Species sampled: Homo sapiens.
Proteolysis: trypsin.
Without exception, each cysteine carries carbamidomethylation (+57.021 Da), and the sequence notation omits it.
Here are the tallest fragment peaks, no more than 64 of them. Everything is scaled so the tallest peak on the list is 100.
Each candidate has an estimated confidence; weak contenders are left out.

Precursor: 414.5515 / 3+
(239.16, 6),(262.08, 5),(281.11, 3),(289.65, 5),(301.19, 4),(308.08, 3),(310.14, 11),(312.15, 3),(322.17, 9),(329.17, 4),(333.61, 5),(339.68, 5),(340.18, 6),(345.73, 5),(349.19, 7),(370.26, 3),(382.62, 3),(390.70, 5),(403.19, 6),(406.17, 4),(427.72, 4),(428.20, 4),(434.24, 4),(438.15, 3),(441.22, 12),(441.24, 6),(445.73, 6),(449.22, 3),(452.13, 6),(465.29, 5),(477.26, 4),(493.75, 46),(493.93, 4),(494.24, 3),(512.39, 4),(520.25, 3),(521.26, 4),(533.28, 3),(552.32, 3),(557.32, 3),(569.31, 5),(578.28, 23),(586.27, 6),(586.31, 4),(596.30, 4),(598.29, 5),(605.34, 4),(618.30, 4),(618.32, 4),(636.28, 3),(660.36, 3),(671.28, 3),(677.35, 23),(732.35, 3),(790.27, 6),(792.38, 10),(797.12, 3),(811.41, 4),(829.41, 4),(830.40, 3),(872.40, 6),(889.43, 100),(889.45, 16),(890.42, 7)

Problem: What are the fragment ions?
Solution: 889.43 y7, 493.75 y8++, 677.35 y5, 578.28 y4, 441.22 y3, 792.38 y6, 872.40 y7-NH3, 586.27 int. PDVHH, 289.65 y4++, 520.25 y9-H2O++, 449.22 int. PDVH

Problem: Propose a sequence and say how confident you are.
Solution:
1. ALAPPDVHHER 99%